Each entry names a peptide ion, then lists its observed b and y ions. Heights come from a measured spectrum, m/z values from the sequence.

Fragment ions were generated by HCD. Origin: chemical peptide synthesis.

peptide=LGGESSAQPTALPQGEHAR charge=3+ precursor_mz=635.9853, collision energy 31
171.113	145	b2
175.119	82	y1
228.134	59	b3
357.177	80	b4
397.699	402	y7^2
454.241	62	y8^2
512.258	32	y4
569.279	138	y5
588.810	253	y11^2
602.278	45	b7
688.357	34	y13^2
697.338	88	y6
730.337	117	b8
775.390	62	y15^2
794.390	999	y7
827.389	34	b9
868.422	61	y17^2
896.932	53	y18^2
907.474	108	y8
978.512	81	y9
999.474	76	b11
1176.612	220	y11

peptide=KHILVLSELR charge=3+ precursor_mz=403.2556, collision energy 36
175.119	350	y1
246.668	40	b4^2
266.161	266	b2
288.203	687	y2
379.245	381	b3
417.246	169	y3
492.329	257	b4
504.278	999	y4
591.398	168	b5
617.362	518	y5
716.430	102	y6
829.514	10	y7

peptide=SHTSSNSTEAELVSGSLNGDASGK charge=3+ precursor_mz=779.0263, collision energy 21
147.113	34	y1
204.134	98	y2
225.098	32	b2
291.166	133	y3
326.146	9	b3
362.203	61	y4
453.220	13	y10^2
466.191	39	b9^2
477.230	37	y5
496.736	124	y11^2
501.710	87	b10^2
534.252	153	y6
546.270	135	y12^2
566.231	543	b11^2
602.812	42	y13^2
614.253	210	b6
622.773	875	b12^2
648.295	399	y7
667.333	13	y14^2
672.307	675	b13^2
701.285	26	b7
715.823	470	b14^2
744.334	58	b15^2
761.379	195	y8
787.850	100	b16^2
802.333	32	b8
844.392	39	b17^2
848.411	268	y9
901.414	61	b18^2
905.432	805	y10
929.924	24	b19^2
931.375	81	b9
987.438	34	b20^2
992.464	999	y11
1002.412	53	b10
1022.956	56	b21^2
1066.472	42	b22^2
1091.533	312	y12
1131.455	314	b11
1204.617	43	y13
1244.539	209	b12
1333.659	20	y14
1343.607	97	b13

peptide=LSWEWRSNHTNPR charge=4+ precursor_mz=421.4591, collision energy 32
175.119	99	y1
201.123	62	b2
244.135	8	y4^2
272.172	126	y2
312.664	47	y5^2
369.686	8	y6^2
386.215	114	y3
389.864	31	y9^3
413.202	10	y7^2
432.878	17	y10^3
433.207	19	b10^3
487.262	291	y4
491.252	76	y8^2
494.904	54	y11^3
523.915	56	y12^3
584.292	671	y9^2
624.321	57	y5
648.813	999	y10^2
649.307	644	b10^2
738.364	17	y6
741.853	80	y11^2
825.396	47	y7

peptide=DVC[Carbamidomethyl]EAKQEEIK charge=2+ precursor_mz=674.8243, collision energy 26
147.113	296	y1
215.103	124	b2
260.197	402	y2
375.133	162	b3
389.239	77	y3
480.708	40	b8^2
504.176	132	b4
518.282	80	y4
545.229	54	b9^2
567.777	999	y9^2
575.213	113	b5
617.311	396	y10^2
646.341	142	y5
774.436	181	y6
831.367	55	b7
845.473	220	y7
960.409	78	b8
974.515	206	y8
1089.452	395	b9
1134.546	160	y9
1202.536	155	b10

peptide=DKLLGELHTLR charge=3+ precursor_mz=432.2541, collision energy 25
175.119	35	y1
244.129	184	b2
263.658	128	y4^2
264.163	30	b5^2
288.203	32	y2
320.200	191	y5^2
328.684	5	b6^2
357.213	127	b3
384.722	22	y6^2
389.251	201	y3
413.233	458	y7^2
453.756	40	b8^2
469.775	793	y8^2
504.280	8	b9^2
526.310	999	y4
526.317	999	y9^2
527.319	136	b5
560.822	4	b10^2
590.364	7	y10^2
639.394	48	y5
656.361	63	b6
768.436	14	y6
769.445	32	b7
825.458	156	y7
938.542	15	y8

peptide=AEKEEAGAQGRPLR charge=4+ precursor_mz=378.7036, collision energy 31
175.119	280	y1
201.087	75	b2
299.693	124	y5^2
363.722	280	y6^2
385.256	148	y3
399.241	168	y7^2
427.751	999	y8^2
437.909	136	y12^3
458.225	38	b4
463.270	453	y9^2
527.791	485	y10^2
587.267	122	b5
592.313	676	y11^2

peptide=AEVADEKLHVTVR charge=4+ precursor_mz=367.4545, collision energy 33
175.119	535	y1
201.087	256	b2
274.187	142	y2
300.155	31	b3
306.185	246	y5^2
362.727	101	y6^2
366.208	27	y9^3
375.235	655	y3
389.888	44	y10^3
426.774	185	y7^2
474.303	623	y4
491.296	309	y8^2
548.809	249	y9^2
584.328	343	y10^2
611.362	999	y5
724.446	546	y6
852.541	82	y7
981.584	34	y8

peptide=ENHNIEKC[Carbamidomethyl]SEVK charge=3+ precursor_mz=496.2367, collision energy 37
147.113	999	y1
244.093	87	b2
246.181	747	y2
311.647	90	y5^2
375.694	80	y6^2
381.152	189	b3
462.256	292	y4
495.195	390	b4
608.279	291	b5
622.286	808	y5
737.321	104	b6
750.381	416	y6
879.424	135	y7

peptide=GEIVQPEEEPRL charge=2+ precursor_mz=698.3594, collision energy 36
132.102	2	y1
187.071	219	b2
288.203	6	y2
300.155	378	b3
385.256	340	y3
399.224	56	b4
435.222	46	y7^2
514.298	69	y4
527.282	5	b5
643.341	115	y5
772.384	60	y6
869.436	999	y7
997.495	193	y8
1096.563	125	y9
1209.647	19	y10